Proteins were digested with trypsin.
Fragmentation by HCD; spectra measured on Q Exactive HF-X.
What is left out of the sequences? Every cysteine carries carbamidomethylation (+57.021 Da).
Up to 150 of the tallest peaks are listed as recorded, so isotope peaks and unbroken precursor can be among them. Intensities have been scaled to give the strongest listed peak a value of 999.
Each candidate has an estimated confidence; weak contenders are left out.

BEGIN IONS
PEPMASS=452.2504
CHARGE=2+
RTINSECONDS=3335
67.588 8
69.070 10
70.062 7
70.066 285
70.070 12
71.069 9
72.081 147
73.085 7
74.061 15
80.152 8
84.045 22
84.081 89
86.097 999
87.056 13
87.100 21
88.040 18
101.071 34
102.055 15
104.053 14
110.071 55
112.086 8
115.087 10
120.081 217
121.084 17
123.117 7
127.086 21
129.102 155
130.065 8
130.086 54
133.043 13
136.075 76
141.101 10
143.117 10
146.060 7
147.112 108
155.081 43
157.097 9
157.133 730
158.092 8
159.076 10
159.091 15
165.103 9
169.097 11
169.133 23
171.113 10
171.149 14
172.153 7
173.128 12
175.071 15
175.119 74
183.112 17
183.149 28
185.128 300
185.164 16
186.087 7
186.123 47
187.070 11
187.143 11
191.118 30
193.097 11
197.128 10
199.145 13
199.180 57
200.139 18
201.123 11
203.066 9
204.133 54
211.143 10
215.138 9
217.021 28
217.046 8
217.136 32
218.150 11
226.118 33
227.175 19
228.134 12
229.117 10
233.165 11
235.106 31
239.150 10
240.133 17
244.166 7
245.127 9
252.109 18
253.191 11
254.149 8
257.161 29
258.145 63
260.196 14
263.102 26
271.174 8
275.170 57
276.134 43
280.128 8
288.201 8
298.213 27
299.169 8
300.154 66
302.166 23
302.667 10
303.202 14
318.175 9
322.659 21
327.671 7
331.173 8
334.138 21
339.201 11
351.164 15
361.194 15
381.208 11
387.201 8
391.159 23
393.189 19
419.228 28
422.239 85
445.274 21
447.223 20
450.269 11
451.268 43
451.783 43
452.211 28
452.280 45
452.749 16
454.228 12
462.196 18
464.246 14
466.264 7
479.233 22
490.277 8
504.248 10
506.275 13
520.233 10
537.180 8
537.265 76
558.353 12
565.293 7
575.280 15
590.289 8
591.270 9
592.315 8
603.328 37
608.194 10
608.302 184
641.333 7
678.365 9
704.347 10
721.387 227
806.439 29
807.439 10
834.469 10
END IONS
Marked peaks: {"147.11": "y1 +K", "204.13": "y2 +G", "303.20": "y3 +V", "450.27": "y4 +F", "565.29": "y5 +D", "806.44": "y8 +GAL", "155.08": "b2 +PG", "226.12": "b3 +A", "339.20": "b4 +L", "454.23": "b5 +D", "129.10": "y1-H2O", "130.09": "y1-NH3", "186.12": "y2-H2O", "127.09": "a2", "300.15": "int(ALD)", "447.22": "int(ALDF)", "70.07": "imm. P", "72.08": "imm. V", "84.08": "imm. K-NH3", "86.10": "imm. L/I", "88.04": "imm. D", "120.08": "imm. F", "71.07": "imm. P isotope", "73.09": "imm. V isotope", "87.10": "imm. L/I isotope", "121.08": "imm. F isotope", "807.44": "y8 isotope"}
Assignment: PGALDFVGK, high
Mods: none | Precursor error: +0.1 ppm | Cleavages seen: 8 of 8 | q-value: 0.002 | Observed mass: 902.486 Da | Order not shown by the fragments: none